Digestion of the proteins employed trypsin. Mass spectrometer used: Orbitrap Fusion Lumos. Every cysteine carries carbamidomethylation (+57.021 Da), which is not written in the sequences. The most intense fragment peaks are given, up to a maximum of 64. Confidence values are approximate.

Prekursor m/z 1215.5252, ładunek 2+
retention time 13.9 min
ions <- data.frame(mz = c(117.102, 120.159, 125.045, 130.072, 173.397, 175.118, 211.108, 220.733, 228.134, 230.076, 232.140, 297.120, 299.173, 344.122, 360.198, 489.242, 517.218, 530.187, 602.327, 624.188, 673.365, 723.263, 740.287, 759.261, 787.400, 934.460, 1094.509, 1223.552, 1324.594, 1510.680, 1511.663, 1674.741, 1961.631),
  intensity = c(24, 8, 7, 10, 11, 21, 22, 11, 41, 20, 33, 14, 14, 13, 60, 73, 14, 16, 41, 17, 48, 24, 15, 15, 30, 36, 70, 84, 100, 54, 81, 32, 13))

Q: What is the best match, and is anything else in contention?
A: VQADNNDYWTECFNALEQGR
Certainty: 0.99

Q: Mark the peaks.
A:
  175.118 y1
  232.140 y2
  360.198 y3
  489.242 y4
  602.327 y5
  673.365 y6
  787.400 y7
  934.460 y8
  1094.509 y9
  1223.552 y10
  1324.594 y11
  1510.680 y12
  228.134 b2
  299.173 b3
  211.108 b2-NH3
  740.287 b7-NH3
  230.076 internal DN
  344.122 internal DNN

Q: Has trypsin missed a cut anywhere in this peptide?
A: Count: 0.